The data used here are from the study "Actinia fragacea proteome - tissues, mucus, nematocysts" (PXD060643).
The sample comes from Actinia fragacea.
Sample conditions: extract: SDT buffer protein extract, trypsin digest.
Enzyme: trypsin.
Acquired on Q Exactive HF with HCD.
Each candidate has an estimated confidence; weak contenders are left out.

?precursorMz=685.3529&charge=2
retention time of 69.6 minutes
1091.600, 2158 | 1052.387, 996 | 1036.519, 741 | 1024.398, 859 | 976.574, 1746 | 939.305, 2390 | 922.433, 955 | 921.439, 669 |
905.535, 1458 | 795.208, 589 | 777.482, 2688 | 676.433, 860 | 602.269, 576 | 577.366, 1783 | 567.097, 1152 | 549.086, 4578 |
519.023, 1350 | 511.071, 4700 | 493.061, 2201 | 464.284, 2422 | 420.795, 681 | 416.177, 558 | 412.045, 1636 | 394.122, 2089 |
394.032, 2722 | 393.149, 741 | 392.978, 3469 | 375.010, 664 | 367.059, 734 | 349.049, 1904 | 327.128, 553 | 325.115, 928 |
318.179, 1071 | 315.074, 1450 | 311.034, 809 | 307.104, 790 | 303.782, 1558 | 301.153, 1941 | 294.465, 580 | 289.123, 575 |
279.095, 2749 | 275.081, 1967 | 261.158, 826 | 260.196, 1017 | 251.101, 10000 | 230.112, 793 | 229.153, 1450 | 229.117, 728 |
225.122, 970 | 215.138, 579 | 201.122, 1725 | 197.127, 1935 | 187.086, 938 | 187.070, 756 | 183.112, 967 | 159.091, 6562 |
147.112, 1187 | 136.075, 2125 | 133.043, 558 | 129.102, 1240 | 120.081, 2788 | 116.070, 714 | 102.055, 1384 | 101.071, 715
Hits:
* DYDAQTVIGFLK 0.99
Molecular formula: C63H96N14O20
Precursor mass error: -0.9 ppm
Explained intensity: 37%
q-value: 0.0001
Measured neutral mass: 1368.691 Da
Fragment assignments:
251.10  a2
120.08  imm. F
279.10  b2
777.48  y7
464.28  y4
1091.60  y10
136.08  imm. Y
394.12  b3
577.37  y5
976.57  y9
905.54  y8
129.10  y1-H2O
147.11  y1
318.18  internal IGF
260.20  y2
676.43  y6
101.07  imm. Q
416.18  internal DAQT